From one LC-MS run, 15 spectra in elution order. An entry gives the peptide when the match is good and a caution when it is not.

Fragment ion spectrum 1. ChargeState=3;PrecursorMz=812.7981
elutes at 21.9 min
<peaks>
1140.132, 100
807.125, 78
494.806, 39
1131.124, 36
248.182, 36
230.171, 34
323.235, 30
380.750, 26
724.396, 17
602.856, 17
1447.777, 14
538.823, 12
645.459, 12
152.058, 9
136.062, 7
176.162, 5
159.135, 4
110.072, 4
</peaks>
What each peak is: 494.806 y6^2; 1131.124 b13^2; 230.171 cleaved tag; 323.235 y3^2; 380.750 y4^2; 724.396 b8^2; 602.856 b6^2; 1447.777 b8; 538.823 b5^2; 645.459 y3; 110.072 immonium H
Candidates, best first:
  [TMT6plex]-K[TMT6plex]NHTHQQDIDDLK[TMT6plex]R at M+1 | good, 90%

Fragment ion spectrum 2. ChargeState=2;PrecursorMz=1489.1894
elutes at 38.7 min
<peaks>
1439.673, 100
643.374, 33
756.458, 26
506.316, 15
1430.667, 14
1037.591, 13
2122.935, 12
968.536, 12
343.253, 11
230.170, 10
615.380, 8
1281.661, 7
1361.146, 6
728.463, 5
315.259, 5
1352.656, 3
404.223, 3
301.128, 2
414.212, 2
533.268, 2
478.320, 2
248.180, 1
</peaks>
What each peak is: 643.374 b3; 756.458 b4; 506.316 b2; 1037.591 y6; 968.536 b6; 343.253 b1; 230.170 cleaved tag; 615.380 a3; 1281.661 y8; 728.463 a4; 315.259 a1; 1352.656 b10-98; 404.223 y3; 301.128 int. YH; 414.212 int. YHL; 533.268 y4; 478.320 a2
Candidates, best first:
  [TMT6plex]-IYHLPDAES[Phospho]DEDEDFK[TMT6plex]EQTR at M+2 | firm, 99%

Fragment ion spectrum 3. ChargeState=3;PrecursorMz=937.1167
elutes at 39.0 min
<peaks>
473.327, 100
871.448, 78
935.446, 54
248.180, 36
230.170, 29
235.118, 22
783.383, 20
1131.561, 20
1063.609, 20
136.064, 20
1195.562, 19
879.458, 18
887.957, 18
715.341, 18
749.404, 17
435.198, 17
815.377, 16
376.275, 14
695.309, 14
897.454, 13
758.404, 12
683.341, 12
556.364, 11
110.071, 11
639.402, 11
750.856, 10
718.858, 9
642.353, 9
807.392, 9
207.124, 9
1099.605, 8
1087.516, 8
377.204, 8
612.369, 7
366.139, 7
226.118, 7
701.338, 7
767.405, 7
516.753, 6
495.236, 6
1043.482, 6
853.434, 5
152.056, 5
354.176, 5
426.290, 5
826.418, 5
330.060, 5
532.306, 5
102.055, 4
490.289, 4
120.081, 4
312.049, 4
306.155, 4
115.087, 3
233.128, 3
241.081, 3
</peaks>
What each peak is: 473.327 y2; 871.448 b6-64; 935.446 b6; 230.170 cleaved tag; 1131.561 b8-64; 1195.562 b8; 715.341 b10^2; 435.198 int. PHAE; 815.377 b12^2; 376.275 y1; 695.309 int. PYPHAE; 758.404 y12-98^2; 556.364 y3-98; 110.071 immonium H; 750.856 b11^2; 807.392 y12^2; 377.204 b1; 612.369 b3-64; 495.236 int. PYPH; 354.176 int. PQQ; 426.290 b2-64; 826.418 y5; 102.055 immonium E; 490.289 b2; 306.155 int. PHA
Candidates, best first:
  [TMT6plex]-M[Oxidation]LWGSDPYPHAEPQQATT[Phospho]PK[TMT6plex] at M+1 | good, 90%

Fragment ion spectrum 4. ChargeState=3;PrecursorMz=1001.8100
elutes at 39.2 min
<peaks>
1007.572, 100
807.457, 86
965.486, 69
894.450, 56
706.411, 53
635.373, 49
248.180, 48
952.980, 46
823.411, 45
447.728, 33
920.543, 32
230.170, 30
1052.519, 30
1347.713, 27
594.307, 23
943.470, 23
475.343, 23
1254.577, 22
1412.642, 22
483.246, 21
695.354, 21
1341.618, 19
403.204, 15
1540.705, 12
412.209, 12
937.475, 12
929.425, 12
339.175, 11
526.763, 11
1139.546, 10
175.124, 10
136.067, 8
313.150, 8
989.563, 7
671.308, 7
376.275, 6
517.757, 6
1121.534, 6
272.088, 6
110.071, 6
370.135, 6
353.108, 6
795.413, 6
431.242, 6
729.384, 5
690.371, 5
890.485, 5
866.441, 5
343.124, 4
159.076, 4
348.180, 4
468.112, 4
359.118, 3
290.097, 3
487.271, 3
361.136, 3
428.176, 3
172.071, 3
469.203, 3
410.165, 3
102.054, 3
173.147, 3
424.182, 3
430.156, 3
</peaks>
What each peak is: 635.373 y3; 230.170 cleaved tag; 475.343 y2; 695.354 b4; 376.275 y1; 866.441 y5
Candidates, best first:
  [TMT6plex]-YSTNGK[TMT6plex]IT[Phospho]FDDY[Phospho]IAC[Carbamidomethyl]C[Carbamidomethyl]VK[TMT6plex] at M+1 | fair, 65%

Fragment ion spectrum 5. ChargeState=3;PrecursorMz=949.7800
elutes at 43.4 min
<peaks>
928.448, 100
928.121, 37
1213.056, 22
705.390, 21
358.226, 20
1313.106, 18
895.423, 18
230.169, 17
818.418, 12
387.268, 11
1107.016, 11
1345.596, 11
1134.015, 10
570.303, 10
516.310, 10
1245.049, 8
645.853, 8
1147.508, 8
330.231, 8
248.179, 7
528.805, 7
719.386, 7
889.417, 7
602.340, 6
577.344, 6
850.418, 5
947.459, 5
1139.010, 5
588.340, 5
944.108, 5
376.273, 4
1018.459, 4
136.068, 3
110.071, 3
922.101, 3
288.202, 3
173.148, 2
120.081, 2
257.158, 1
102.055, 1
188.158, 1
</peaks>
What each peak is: 1213.056 y18-64^2; 358.226 b1; 230.169 cleaved tag; 387.268 y3; 1107.016 y16-64^2; 570.303 b3; 516.310 y4; 1245.049 y18^2; 645.853 b7^2; 1147.508 y9; 330.231 a1; 528.805 b5^2; 719.386 b8^2; 889.417 y7; 602.340 b6^2; 850.418 b10^2; 1139.010 y16^2; 1018.459 y8; 120.081 immonium F; 257.158 y2-17; 102.055 immonium E
Candidates, best first:
  [TMT6plex]-QPDK[TMT6plex]EFSFM[Oxidation]DEEEEDEIRV at M+1 | firm, 99%

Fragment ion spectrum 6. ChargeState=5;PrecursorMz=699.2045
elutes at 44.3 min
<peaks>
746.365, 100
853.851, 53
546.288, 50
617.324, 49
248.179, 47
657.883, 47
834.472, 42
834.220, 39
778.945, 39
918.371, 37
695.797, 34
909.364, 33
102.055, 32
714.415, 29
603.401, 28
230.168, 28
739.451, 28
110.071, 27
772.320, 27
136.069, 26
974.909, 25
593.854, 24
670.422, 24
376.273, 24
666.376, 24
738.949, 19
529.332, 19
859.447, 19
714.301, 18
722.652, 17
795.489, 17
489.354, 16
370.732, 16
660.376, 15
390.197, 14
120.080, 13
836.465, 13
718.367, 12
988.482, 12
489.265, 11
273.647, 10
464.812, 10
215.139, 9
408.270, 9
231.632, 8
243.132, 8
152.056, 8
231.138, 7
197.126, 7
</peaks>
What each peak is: 657.883 b7^2; 778.945 b9^2; 102.055 immonium E; 603.401 y3; 230.168 cleaved tag; 739.451 y8^2+i; 110.071 immonium H; 593.854 b6^2; 670.422 y7^2; 376.273 y1; 738.949 y8^2; 529.332 b5^2; 795.489 y9^2; 489.354 y2; 370.732 y4^2; 836.465 b10^2; 464.812 b4^2; 408.270 b3^2
Candidates, best first:
  [TMT6plex]-VK[TMT6plex]ELEEQLEN[Deamidated]ETLHK[TMT6plex]EIHNLK[TMT6plex] at M+1 | fair, 65%
  [TMT6plex]-VK[TMT6plex]ELEEQLENETLHK[TMT6plex]EIHNLK[TMT6plex] at M+2 | speculative, 25%
A deamidated peptide is hard to tell from a heavier isotope of the unmodified one.

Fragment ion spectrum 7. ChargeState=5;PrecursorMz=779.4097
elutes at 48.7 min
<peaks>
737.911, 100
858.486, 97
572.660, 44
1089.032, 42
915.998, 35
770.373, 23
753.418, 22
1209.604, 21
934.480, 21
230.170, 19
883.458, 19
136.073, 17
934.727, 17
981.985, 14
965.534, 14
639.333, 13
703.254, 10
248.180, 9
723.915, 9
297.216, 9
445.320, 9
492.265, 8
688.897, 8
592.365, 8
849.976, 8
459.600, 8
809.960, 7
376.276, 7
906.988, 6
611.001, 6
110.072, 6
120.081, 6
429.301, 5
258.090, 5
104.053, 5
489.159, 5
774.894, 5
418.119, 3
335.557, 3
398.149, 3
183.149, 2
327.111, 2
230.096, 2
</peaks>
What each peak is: 737.911 b8^2; 858.486 y10^2; 572.660 y10^3; 1089.032 b14^2; 915.998 y11^2; 770.373 b4; 753.418 y8^2; 1209.604 y16^2; 230.170 cleaved tag; 883.458 b5; 136.073 immonium Y; 981.985 b12^2; 965.534 y12^2; 639.333 b3; 703.254 int. PC[Carbamidomethyl]C[Carbamidomethyl]AVD; 297.216 y3^3; 445.320 y3^2; 492.265 b2; 688.897 y7^2; 592.365 int. YAK[TMT6plex]; 849.976 y10-17^2; 459.600 y7^3; 809.960 y9^2; 376.276 y1; 906.988 y11-18^2; 611.001 y11^3; 120.081 immonium F; 429.301 int. AK[TMT6plex]; 258.090 int. PC[Carbamidomethyl]; 104.053 immonium M; 489.159 int. PC[Carbamidomethyl]C[Carbamidomethyl]A; 418.119 int. PC[Carbamidomethyl]C[Carbamidomethyl]; 335.557 y4^3; 230.096 int. PC[Carbamidomethyl]-28
Candidates, best first:
  [TMT6plex]-FDFMLYAK[TMT6plex]PC[Carbamidomethyl]C[Carbamidomethyl]AVDPIENEEDRK[TMT6plex]K[TMT6plex] at M+1 | firm, 99%

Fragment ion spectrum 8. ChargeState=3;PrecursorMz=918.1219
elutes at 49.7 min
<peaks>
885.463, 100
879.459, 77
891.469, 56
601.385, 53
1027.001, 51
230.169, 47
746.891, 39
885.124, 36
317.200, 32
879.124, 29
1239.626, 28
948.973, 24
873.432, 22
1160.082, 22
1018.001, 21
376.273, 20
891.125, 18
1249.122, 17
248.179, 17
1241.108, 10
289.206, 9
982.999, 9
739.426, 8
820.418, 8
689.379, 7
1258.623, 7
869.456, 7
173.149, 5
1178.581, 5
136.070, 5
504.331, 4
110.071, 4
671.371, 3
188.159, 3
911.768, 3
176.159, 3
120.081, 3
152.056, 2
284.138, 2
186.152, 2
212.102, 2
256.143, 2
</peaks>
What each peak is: 885.463 p-98^3+i; 601.385 y3; 1027.001 b14-98^2; 230.169 cleaved tag; 746.891 b9^2; 885.124 p-98^3; 317.200 b1; 948.973 b12^2; 873.432 b6; 376.273 y1; 289.206 a1; 820.418 b10^2; 689.379 b8^2; 504.331 y2; 671.371 b4; 120.081 immonium F
Candidates, best first:
  [TMT6plex]-SPWASDFK[TMT6plex]DFQESS[Phospho]PQK[TMT6plex] at M+1 | good, 85%
  [TMT6plex]-SPWASDFK[TMT6plex]DFQES[Phospho]SPQK[TMT6plex] at M+1 | speculative, 10%
These differ only in where the modification sits.

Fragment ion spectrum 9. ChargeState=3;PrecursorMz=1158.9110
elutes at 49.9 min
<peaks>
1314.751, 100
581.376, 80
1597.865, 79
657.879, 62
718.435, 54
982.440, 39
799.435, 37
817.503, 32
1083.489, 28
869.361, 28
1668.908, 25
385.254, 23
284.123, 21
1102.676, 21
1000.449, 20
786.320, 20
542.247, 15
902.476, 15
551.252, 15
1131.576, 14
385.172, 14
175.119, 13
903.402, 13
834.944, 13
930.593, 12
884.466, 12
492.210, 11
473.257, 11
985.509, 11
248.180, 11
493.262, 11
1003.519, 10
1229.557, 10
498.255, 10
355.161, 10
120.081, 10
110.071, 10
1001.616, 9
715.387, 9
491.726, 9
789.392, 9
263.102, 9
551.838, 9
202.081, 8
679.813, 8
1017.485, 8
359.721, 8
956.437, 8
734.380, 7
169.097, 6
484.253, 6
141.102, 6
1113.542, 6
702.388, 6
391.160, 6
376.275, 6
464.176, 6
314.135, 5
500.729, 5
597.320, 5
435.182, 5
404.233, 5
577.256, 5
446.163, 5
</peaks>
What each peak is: 1314.751 y12; 581.376 y5; 1597.865 y15; 657.879 y12^2; 718.435 y6; 982.440 b7-18; 799.435 y15^2; 817.503 y7; 1083.489 b8-18; 869.361 b6-18; 1668.908 y16; 385.254 y3; 284.123 int. PAD; 1102.676 y10; 1000.449 b7; 786.320 b5; 902.476 b7-98; 1131.576 b9-98; 385.172 int. PDTA; 175.119 y1; 930.593 y8; 492.210 int. TQFD; 473.257 b3-98; 1003.519 b8-98; 1229.557 b9; 498.255 int. PDTAI; 355.161 int. APAD; 120.081 immonium F; 110.071 immonium H; 1001.616 y9; 715.387 y13^2; 789.392 b6-98; 263.102 int. FD; 551.838 y10^2; 202.081 int. SN; 359.721 y6^2; 169.097 int. AP; 141.102 int. AP-28; 391.160 int. QFD; 464.176 int. FDSN; 314.135 int. PDT; 597.320 int. PDTAIV; 404.233 b2
Candidates, best first:
  [TMT6plex]-SSS[Phospho]SQTLTQFDSNIAPADPDTAIVHPVPIR at M+1 | tentative, 60%
  [TMT6plex]-SSSS[Phospho]QTLTQFDSNIAPADPDTAIVHPVPIR at M+1 | speculative, 25%
  [TMT6plex]-S[Phospho]SSSQTLTQFDSNIAPADPDTAIVHPVPIR at M+1 | speculative, 10%
These differ only in where the modification sits.

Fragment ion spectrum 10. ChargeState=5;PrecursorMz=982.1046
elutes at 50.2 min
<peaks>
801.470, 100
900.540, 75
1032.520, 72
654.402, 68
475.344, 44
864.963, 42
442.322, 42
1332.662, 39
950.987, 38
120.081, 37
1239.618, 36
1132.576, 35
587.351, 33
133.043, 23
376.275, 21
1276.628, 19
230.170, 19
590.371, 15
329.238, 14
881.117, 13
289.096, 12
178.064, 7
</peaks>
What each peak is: 801.470 b5; 900.540 b6; 1032.520 y13^2; 654.402 b4; 475.344 y2; 864.963 y10^2; 442.322 b2; 1332.662 y20^2; 950.987 y12^2; 120.081 immonium F; 1239.618 y28^3; 1132.576 y15^2; 133.043 immonium C(cam); 376.275 y1; 230.170 cleaved tag; 590.371 y3; 329.238 b1; 881.117 b21^3; 289.096 int. C[Carbamidomethyl]Q
Candidates, best first:
  [TMT6plex]-VIPDFVC[Carbamidomethyl]QGGDITK[TMT6plex]HDGTGGQSIYGDK[TMT6plex]FEDENFDVK[TMT6plex] at M+2 | fair, 80%

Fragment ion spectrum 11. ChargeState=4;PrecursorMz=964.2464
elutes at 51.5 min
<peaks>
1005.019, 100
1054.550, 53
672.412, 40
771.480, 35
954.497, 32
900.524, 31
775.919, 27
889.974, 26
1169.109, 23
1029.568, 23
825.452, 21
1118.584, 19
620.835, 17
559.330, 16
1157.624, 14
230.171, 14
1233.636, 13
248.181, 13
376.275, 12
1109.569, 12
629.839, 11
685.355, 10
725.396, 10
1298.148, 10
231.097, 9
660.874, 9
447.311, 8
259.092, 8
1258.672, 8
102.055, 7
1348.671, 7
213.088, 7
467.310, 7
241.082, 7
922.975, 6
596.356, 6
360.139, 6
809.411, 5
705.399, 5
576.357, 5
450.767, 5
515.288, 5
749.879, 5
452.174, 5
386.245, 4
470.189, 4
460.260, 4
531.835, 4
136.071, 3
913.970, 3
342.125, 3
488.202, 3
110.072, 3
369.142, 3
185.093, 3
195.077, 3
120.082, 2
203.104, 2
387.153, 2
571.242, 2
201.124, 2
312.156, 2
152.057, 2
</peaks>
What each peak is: 1005.019 y13^2; 1054.550 y14^2; 672.412 b4; 771.480 b5; 954.497 y12^2; 900.524 b6; 775.919 y9^2; 889.974 y11^2; 1169.109 y16^2; 1029.568 b7; 825.452 y10^2; 1118.584 y15^2; 559.330 b3; 1157.624 b8; 230.171 cleaved tag; 1233.636 y17^2; 376.275 y1; 1109.569 y15-18^2; 725.396 y8^2; 1298.148 y18^2; 231.097 int. TE; 660.874 y7^2; 447.311 y2; 259.092 int. EE; 1258.672 b9; 102.055 immonium E; 1348.671 y19^2; 213.088 int. TE-18; 467.310 y4^2; 241.082 int. EE-18; 596.356 y6^2; 360.139 int. TEE; 576.357 y3; 460.260 b2; 531.835 y5^2; 488.202 int. EEQT; 369.142 int. EEQ-18; 203.104 int. TE-28; 387.153 int. EEQ; 201.124 int. TV
Candidates, best first:
  [TMT6plex]-ETVIVEEQTEETQVTEEVTEEEEK[TMT6plex]EAK[TMT6plex] at M+1 | firm, 99%

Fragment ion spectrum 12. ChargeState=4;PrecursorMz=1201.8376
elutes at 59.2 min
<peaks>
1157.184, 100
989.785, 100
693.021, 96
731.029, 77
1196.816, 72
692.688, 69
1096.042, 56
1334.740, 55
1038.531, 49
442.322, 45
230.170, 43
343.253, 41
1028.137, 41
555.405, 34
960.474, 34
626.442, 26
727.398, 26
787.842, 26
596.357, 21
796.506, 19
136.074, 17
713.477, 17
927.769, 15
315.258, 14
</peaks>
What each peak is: 693.021 y15^3+i; 731.029 y16^3; 692.688 y15^3; 1096.042 y16^2; 1334.740 b10; 1038.531 y15^2; 442.322 b2; 230.170 cleaved tag; 343.253 b1; 1028.137 y24^3; 555.405 b3; 960.474 y14^2; 626.442 b4; 727.398 y4; 596.357 y3; 796.506 b6-18; 136.074 immonium Y; 713.477 b5; 927.769 y21^3; 315.258 a1
Candidates, best first:
  [TMT6plex]-LVIASTLYEDGTLDDGEYNPTDDRPSRADQFEYVMYGK[TMT6plex] at M+2 | fair, 75%
  [TMT6plex]-LVIASTLYEDGTLDDGEYN[Deamidated]PTDDRPSRADQFEYVMYGK[TMT6plex] at M+1 | speculative, 10%
A deamidated peptide is hard to tell from a heavier isotope of the unmodified one.

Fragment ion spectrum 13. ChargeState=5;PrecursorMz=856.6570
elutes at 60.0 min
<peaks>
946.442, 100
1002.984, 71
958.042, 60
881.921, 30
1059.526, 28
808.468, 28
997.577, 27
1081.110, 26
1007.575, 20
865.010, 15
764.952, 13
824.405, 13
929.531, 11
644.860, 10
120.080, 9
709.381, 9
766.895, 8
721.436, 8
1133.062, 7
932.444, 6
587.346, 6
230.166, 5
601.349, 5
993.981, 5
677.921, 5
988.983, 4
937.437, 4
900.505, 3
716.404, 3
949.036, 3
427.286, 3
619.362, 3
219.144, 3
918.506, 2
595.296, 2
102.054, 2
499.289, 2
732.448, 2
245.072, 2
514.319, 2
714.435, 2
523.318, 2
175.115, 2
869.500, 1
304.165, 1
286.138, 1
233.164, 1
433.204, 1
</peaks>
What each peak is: 946.442 b12^2; 1002.984 b13^2; 958.042 y16^2; 881.921 b11^2; 1059.526 b14^2; 808.468 y13^2; 997.577 y9; 1081.110 y18^2; 1007.575 y17^2; 865.010 y14^2; 764.952 y12^2; 824.405 b10^2; 929.531 y15^2; 644.860 b7^2; 120.080 immonium F; 709.381 b8^2; 766.895 b9^2; 721.436 y11^2; 1133.062 b15^2; 587.346 b6^2; 993.981 b13-18^2; 677.921 y10^2; 937.437 b12-18^2; 716.404 y6; 949.036 y16-18^2; 619.362 int. SSSK[TMT6plex]; 102.054 immonium E; 499.289 y9^2; 523.318 b5^2; 304.165 int. FVG; 286.138 int. VGE; 433.204 int. FVGE
Candidates, best first:
  [TMT6plex]-K[TMT6plex]VEETQDEDDDELIFVGEISSSK[TMT6plex]PAISNILNR at M+1 | firm, 99%

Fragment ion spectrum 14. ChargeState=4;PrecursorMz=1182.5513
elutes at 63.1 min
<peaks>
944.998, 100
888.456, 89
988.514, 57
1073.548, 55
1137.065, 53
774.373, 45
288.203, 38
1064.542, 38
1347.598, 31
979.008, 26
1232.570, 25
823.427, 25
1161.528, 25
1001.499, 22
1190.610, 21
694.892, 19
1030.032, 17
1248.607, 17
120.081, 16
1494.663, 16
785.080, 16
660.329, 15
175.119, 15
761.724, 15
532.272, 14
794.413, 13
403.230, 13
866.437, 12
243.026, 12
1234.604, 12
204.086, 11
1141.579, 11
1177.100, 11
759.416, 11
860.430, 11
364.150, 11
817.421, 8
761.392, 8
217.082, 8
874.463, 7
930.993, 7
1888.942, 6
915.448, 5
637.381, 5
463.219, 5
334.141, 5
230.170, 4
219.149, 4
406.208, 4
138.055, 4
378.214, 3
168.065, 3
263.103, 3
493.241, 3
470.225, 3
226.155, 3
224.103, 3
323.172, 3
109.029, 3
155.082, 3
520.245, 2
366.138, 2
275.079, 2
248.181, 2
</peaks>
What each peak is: 944.998 b12^2; 888.456 b11^2; 988.514 b13^2; 1073.548 b15-98^2; 774.373 y6; 288.203 y2; 1347.598 y11; 1232.570 y10; 1161.528 y9; 1001.499 y8; 694.892 b8^2; 1030.032 b14-18^2; 120.081 immonium F; 1494.663 y12; 660.329 y5; 175.119 y1; 532.272 y4; 403.230 y3; 759.416 b9^2; 364.150 int. SEF; 217.082 int. SE; 637.381 b7^2; 463.219 int. VSEF; 334.141 int. DAF; 230.170 cleaved tag; 263.103 int. FD; 470.225 int. PGVSE; 155.082 int. PG; 275.079 int. C[Carbamidomethyl]N
Candidates, best first:
  [TMT6plex]-SQLK[TMT6plex]TQEDEEEISTS[Phospho]PGVSEFVSDAFDAC[Carbamidomethyl]NLNQEDLR at M+1 | tentative, 60%
  [TMT6plex]-SQLK[TMT6plex]TQEDEEEIST[Phospho]SPGVSEFVSDAFDAC[Carbamidomethyl]NLNQEDLR at M+1 | speculative, 15%
  [TMT6plex]-SQLK[TMT6plex]TQEDEEEIS[Phospho]TSPGVSEFVSDAFDAC[Carbamidomethyl]NLNQEDLR at M+1 | speculative, 10%
  [TMT6plex]-SQLK[TMT6plex]TQEDEEEISTSPGVSEFVS[Phospho]DAFDAC[Carbamidomethyl]NLNQEDLR at M+1 | speculative, 10%
These differ only in where the modification sits.

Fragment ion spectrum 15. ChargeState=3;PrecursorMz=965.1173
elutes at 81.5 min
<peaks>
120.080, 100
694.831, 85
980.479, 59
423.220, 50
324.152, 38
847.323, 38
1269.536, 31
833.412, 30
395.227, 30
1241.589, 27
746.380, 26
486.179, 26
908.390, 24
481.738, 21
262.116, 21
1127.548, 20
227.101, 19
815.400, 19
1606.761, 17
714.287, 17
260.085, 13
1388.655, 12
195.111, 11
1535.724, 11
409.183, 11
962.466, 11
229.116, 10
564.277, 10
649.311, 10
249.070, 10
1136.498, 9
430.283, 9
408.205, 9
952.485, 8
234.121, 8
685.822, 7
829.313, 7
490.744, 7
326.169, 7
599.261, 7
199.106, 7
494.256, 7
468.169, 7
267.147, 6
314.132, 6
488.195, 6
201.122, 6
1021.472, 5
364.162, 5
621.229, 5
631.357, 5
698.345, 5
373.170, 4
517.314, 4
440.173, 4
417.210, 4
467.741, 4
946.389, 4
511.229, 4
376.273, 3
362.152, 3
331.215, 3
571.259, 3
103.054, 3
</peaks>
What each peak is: no ion series assigned
Candidates, best first: no peptide assigned

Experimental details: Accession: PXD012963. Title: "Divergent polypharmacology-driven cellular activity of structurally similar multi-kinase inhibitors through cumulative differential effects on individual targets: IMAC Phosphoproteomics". Sample origin: Homo sapiens. The sample: strain: NCI-H1155; material: cells; health: lung cancer cell line; dose: 1 µM; time: 3 h; extract: IMAC phosphopeptide enrichment; tmt channels: DMSO vehicle, foretinib, cabozantinib (duplicates each). The proteins were cleaved with trypsin. Instrument | Q Exactive.